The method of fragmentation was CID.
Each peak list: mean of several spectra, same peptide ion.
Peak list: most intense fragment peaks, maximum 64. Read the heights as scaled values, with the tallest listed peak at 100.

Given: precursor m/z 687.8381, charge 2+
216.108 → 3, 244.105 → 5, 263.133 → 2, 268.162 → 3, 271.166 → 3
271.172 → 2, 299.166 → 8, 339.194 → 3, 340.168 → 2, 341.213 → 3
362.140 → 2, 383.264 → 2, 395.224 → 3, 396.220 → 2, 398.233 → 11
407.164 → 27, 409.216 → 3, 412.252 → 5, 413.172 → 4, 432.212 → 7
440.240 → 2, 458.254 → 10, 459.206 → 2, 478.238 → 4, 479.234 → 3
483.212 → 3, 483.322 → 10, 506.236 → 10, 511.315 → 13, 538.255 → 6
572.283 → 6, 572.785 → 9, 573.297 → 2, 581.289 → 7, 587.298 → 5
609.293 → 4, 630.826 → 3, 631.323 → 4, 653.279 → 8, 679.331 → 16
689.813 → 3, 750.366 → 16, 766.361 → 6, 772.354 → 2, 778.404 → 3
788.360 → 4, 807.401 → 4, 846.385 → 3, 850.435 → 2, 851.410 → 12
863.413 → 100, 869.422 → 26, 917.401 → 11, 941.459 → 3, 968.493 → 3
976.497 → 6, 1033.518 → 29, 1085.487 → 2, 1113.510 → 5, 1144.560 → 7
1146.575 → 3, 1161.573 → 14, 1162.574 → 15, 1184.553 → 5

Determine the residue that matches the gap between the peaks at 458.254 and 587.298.
The difference is 129.044, which corresponds to glutamate (E), residue mass 129.043.

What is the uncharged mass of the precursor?
The calculation (m/z − 1.00728) × 2 returns 1373.662 Da.

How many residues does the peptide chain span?
13 residues long.

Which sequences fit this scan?
GWYVPNAEPVAAT [0.99]

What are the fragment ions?
a2 = 216.108; b2 = 244.105; internal-PVA = 268.162; internal-PVAA = 339.194; b3 = 407.164; y5-H2O = 440.240; y5 = 458.254; a4 = 478.238; a4 isotope = 479.234; b4 = 506.236; y6 = 587.298; b7 = 788.360; y9-H2O = 851.410; y9 = 869.422; b8 = 917.401; y10 = 968.493; b10 = 1113.510; b11 = 1184.553

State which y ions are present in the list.
y5, y6, y9 and y10.

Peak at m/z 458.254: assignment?
m/z 458.254 is y5: the last 5 residues (PVAAT), charge 1+.

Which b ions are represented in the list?
b2, b3, b4, b7, b8, b10 and b11.